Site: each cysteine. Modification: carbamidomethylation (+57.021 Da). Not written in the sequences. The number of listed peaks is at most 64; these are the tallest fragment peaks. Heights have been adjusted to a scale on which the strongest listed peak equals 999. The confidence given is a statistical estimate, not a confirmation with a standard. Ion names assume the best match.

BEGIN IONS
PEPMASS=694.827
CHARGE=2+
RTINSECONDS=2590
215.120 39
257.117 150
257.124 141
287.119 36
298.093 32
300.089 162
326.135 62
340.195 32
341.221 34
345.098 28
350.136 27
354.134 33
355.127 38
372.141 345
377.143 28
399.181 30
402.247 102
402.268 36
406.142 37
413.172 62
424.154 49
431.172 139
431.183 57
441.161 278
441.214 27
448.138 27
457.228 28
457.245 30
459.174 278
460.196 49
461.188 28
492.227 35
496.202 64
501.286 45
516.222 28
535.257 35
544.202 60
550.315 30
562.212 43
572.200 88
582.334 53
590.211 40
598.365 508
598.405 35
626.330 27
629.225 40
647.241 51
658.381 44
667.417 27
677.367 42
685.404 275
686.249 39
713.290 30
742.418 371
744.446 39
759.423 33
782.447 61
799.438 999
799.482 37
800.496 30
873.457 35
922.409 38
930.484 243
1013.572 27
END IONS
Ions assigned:
- 402.25: y3+
- 598.37: y5+
- 685.40: y6+
- 742.42: y7+
- 799.44: y8+
- 930.48: y9+
- 257.12: b2+
- 372.14: b3+
- 459.17: b4+
- 590.21: b5+
- 647.24: b6+
- 457.23: y9-NH3++
- 354.13: b3-H2O+
- 441.16: b4-H2O+
- 572.20: b5-H2O+
- 629.23: b6-H2O+
- 686.25: b7-H2O+
Ranked matches:
1. (+27.99)-LDDSMGGSPVQVR (85%)
Mods: formylation on the N-terminus
Explained intensity: 64%
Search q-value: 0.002
Neutral mass: 1387.639 Da

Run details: Proteins were subjected to digestion with trypsin. Data were collected on timsTOF Pro.